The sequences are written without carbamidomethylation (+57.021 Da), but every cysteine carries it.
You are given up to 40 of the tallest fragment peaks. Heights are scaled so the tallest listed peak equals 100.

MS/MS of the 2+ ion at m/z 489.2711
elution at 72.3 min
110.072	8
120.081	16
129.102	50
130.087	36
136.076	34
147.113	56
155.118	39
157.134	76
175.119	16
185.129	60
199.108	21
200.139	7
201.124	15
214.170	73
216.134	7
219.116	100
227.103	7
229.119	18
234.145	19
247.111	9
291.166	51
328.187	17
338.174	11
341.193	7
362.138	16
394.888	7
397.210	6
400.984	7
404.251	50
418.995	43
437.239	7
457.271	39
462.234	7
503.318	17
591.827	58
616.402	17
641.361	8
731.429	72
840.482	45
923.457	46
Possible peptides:
* M(ox)VDIVLGSK [near certain]
Modified residues: oxidation on M1; Molecular formula: C42H76N10O14S; Mass error: +1.4 ppm; Bond coverage: 7 of 8; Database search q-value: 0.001; Protein: Formate dehydrogenase-specific chaperone (NAMH_1303, B9L5Q8); Position in protein: 101-109; Stretches of unproven order: M1-V2
Identified fragments: 129.10 (y1-H2O); 130.09 (y1-NH3); 147.11 (y1); 216.13 (y2-H2O); 219.12 (a2); 234.15 (y2); 247.11 (b2); 291.17 (y3); 328.19 (VDI internal); 362.14 (b3); 404.25 (y4); 457.27 (prec-CH4SO++); 503.32 (y5); 616.40 (y6); 731.43 (y7)

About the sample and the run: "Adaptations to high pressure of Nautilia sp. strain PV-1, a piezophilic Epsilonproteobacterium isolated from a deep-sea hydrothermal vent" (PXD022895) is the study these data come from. The sample under study is from Nautilia sp. PV-1. Sample details: strain: PV-1; material: cells; genome: NZ_CP026530. The sample was digested using trypsin. The experiment used Q Exactive HF as its mass spectrometer.